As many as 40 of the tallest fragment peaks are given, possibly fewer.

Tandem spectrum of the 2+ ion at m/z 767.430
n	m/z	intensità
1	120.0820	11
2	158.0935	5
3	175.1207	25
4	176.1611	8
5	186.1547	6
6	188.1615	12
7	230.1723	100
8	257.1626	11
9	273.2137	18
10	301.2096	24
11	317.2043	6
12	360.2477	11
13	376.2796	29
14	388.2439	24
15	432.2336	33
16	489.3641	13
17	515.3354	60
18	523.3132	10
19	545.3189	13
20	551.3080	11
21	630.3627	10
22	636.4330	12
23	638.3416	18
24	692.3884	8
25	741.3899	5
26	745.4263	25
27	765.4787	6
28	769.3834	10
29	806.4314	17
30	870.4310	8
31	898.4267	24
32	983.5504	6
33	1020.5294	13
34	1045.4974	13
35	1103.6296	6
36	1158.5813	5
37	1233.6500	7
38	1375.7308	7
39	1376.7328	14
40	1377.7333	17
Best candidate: [TMT6plex]-ASYSMEFLK[TMT6plex] [secure]
Mods: a TMT 6/10/11-plex tag on the N-terminus and a TMT 6/10/11-plex tag on K9
Intensity explained: 55%
Bond coverage: 8 of 8
Identified fragments: 376.2796 [y1], 489.3641 [y2], 636.4330 [y3], 765.4787 [y4], 983.5504 [y6], 1233.6500 [y8], 301.2096 [b1], 388.2439 [b2], 551.3080 [b3], 638.3416 [b4], 769.3834 [b5], 898.4267 [b6], 1045.4974 [b7], 1158.5813 [b8], 273.2137 [a1], 360.2477 [a2], 523.3132 [a3], 741.3899 [a5], 870.4310 [a6], 120.0820 [imm(F)], 230.1723 [intact tag]
Probably co-isolated: [TMT6plex]-SDLFNVNAGIVR [z=2] - 175.1207 [y1], 432.2336 [b2], 515.3354 [y5], 545.3189 [b3], 692.3884 [b4], 806.4314 [b5]

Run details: A single TMT-labelled proteomics run of an Erwinia sample, apparently testing acquisition settings (Top10 HCD, isolation width 2, stepped collision energy 45, 60 min gradient). Proteolytic enzyme: trypsin. Fragmentation: HCD.